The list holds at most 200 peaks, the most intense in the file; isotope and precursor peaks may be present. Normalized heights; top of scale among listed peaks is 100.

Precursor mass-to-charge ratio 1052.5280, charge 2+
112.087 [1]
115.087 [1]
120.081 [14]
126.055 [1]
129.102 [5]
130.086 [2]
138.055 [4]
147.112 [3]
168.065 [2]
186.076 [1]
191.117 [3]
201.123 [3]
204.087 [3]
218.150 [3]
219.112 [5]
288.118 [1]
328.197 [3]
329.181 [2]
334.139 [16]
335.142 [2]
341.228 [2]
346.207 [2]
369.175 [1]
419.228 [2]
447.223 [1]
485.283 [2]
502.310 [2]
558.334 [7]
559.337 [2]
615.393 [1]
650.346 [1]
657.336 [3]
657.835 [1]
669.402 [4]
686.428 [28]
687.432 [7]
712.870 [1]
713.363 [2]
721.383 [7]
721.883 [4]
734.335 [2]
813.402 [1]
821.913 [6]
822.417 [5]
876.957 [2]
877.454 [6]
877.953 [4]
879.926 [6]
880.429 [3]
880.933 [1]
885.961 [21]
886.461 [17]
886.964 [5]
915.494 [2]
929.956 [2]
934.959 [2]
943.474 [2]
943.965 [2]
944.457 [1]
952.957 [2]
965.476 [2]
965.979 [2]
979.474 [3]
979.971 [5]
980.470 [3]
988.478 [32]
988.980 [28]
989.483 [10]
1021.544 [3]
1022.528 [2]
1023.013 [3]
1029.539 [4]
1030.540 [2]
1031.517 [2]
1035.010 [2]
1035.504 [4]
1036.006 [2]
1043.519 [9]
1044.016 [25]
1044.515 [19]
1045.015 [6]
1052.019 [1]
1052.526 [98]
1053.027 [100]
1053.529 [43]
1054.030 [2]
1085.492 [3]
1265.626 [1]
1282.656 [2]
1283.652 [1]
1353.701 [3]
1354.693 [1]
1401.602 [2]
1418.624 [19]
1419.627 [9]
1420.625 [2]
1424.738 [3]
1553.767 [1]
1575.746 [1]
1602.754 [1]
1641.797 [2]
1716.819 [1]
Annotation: 112.087 [R-NH3 immonium]; 120.081 [F immonium]; 129.102 [y1-H2O]; 130.086 [y1-NH3]; 147.112 [y1]; 191.117 [a2]; 201.123 [y2-NH3]; 218.150 [y2]; 219.112 [b2]; 288.118 [int. SEA]; 328.197 [y3-H2O]; 329.181 [y3-NH3]; 334.139 [b3]; 335.142 [b3 isotope]; 341.228 [int. ALR]; 346.207 [y3]; 419.228 [a4]; 447.223 [b4]; 485.283 [y4-NH3]; 502.310 [y4]; 615.393 [y5]; 650.346 [y11^2+]; 669.402 [y6-NH3]; 686.428 [y6]; 687.432 [y6 isotope]; 712.870 [y13-NH3^2+]; 721.383 [y13^2+]; 721.883 [y13^2+ isotope]; 734.335 [b7]; 876.957 [y16-H2O^2+]; 877.454 [y16-NH3^2+]; 877.953 [y16-NH3^2+ isotope]; 879.926 [b16^2+]; 880.429 [b16^2+ isotope]; 880.933 [b16^2+ 2nd isotope]; 885.961 [y16^2+]; 886.461 [y16^2+ isotope]; 886.964 [y16^2+ 2nd isotope]; 915.494 [y8]; 934.959 [b17-H2O^2+]; 943.474 [y17^2+]; 979.474 [b18^2+]; 979.971 [b18^2+ isotope]; 980.470 [b18^2+ 2nd isotope]; 1029.539 [y9]; 1030.540 [y9 isotope]; 1043.519 [precursor-H2O^2+]; 1044.016 [precursor-NH3^2+]; 1044.515 [precursor-NH3^2+ isotope]; 1045.015 [precursor-NH3^2+ 2nd isotope]; 1052.526 [precursor^2+]; 1053.027 [precursor^2+ isotope]; 1053.529 [precursor^2+ 2nd isotope]; 1054.030 [precursor^2+ 3rd isotope]; 1282.656 [y11-NH3]; 1283.652 [y11-NH3 isotope]; 1353.701 [y12-NH3]; 1354.693 [y12-NH3 isotope]; 1401.602 [b13-NH3]; 1418.624 [b13]; 1419.627 [b13 isotope]; 1420.625 [b13 2nd isotope]; 1424.738 [y13-NH3]; 1553.767 [y14-NH3]; 1602.754 [b15]
Candidates: {"FADLSEAANRNNDALRQAK": "99%"}
Modifications: none; Chemical formula: C87H142N30O31; Matched intensity: 79%; Backbone bonds with an ion: 14 of 18; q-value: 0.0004

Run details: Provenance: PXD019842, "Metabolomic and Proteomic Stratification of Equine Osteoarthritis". The sample was prepared from Equus caballus. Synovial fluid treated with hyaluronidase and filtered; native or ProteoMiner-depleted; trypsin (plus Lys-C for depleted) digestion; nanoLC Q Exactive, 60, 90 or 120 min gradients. Conditions of this sample: material: synovial fluid; extract: ProteoMiner depleted. Enzymatic digestion was performed using trypsin. These spectra were measured on Q Exactive.